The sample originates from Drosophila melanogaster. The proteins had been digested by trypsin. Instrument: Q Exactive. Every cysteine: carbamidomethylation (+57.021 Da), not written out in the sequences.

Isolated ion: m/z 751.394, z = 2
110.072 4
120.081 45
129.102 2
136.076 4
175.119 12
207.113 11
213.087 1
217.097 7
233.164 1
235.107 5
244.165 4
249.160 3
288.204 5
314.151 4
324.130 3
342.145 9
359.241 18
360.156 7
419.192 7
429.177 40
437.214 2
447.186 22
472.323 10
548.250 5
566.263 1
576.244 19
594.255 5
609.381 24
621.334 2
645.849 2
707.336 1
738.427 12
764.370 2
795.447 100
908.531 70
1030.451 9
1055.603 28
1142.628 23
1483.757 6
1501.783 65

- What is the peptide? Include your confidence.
  (pyro)-QTFSFLGEHIALR
ID confidence: 99%
Alternative assignments: nothing close

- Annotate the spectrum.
  y1 175.119 | y2 288.204 | y3 359.241 | y4 472.323 | y5 609.381 | y6 738.427 | y7 795.447 | y8 908.531 | y9 1055.603 | y10 1142.628 | b2 213.087 | b3 360.156 | b4 447.186 | b5 594.255 | b6 707.336 | b7 764.370 | b9 1030.451 | b3-18 342.145 | b4-18 429.177 | b5-18 576.244 | a4 419.192 | a5 566.263 | precursor 1501.783 | int(FS-28) 207.113 | int(FS-18) 217.097 | int(FS) 235.107 | int(GEH) 324.130 | int(LGEH) 437.214 | imm H 110.072 | imm F 120.081

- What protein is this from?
  Male fertility factor kl5 (kl-5, Q5LJN5), residues 2022 to 2034.